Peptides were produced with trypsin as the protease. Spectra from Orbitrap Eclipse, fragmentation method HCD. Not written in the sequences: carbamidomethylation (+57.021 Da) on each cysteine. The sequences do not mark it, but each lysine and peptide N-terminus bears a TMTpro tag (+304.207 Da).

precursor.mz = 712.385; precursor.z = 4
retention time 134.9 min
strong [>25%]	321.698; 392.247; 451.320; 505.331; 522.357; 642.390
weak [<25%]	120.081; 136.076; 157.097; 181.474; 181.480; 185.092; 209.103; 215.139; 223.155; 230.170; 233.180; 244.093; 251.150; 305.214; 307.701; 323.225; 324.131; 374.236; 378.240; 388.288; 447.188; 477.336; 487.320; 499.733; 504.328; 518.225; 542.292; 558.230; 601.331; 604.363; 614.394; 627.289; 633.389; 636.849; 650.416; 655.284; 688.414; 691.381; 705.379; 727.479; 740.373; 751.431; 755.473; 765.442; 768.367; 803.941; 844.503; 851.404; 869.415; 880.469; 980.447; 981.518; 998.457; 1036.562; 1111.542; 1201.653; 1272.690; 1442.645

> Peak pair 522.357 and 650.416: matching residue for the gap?
Here the gap is 128.059, a match for glutamine (Q) with its residue mass of 128.059.

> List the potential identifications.
SLHLPSFDAHLTELTDDQAK
Estimated probability: 0.99
Next best: none close

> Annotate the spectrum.
120.08: immonium F, 157.10: PS-CO internal, 185.09: PS internal, 209.10: AH internal, 215.14: LT internal, 223.16: LH-CO internal, 244.09: DQ internal, 251.15: LH internal, 305.21: whole tag, 321.70: b3²⁺, 324.13: DAH internal, 378.24: b4²⁺, 392.25: b1, 447.19: PSFD internal, 451.32: y1, 477.34: a2, 487.32: b2-H2O, 505.33: b2, 518.23: PSFDA internal, 522.36: y2, 601.33: b8²⁺, 614.39: a3, 633.39: y3-NH3, 636.85: b9²⁺, 642.39: b3, 650.42: y3, 655.28: PSFDAH internal, 705.38: b10²⁺, 727.48: a4, 755.47: b4, 765.44: y4, 880.47: y5, 981.52: y6, 1201.65: b8, 1272.69: b9

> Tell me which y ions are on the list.
y1, y2, y3, y4, y5 and y6.

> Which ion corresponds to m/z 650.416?
The signal at m/z 650.416 corresponds to y3, namely the last 3 residues (QAK), charge 1+.